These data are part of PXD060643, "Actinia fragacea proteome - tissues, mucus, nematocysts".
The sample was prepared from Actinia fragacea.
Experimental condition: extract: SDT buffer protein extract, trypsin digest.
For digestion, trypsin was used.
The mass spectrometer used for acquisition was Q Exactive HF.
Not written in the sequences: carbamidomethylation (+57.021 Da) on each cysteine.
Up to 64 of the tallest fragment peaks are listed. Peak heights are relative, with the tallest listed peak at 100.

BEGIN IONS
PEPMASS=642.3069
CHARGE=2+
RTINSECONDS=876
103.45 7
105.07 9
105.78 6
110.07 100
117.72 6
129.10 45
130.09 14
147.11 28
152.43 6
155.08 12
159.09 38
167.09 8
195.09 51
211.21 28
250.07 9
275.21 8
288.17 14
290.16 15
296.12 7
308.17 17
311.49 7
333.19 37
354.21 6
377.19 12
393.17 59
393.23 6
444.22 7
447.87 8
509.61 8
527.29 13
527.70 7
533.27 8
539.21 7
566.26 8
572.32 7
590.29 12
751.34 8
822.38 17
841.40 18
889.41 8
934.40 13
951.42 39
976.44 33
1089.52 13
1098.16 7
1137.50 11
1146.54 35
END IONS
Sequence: HGISGNQGAEWK - fairly high
Modifications: none | Elemental formula: C55H82N18O18 | Theoretical neutral mass: 1282.6054 Da | Error: -4.8 ppm | Explained intensity: 69% | Precursor neutral mass: 1282.599 Da | Order taken from the database: G5-N6
Peak labels:
mz,ion
110.07,immonium H
195.09,b2
129.10,y1-H2O
951.42,b10
159.09,immonium W
333.19,y2
1146.54,y11
976.44,y9
147.11,y1
822.38,b9
308.17,b3
290.16,b3-H2O
130.09,y1-NH3
934.40,b10-NH3
1089.52,y10
590.29,y5
377.19,b4-H2O
1137.50,b11
889.41,y8
167.09,a2
751.34,b8
533.27,y4
566.26,b6
444.22,y3-H2O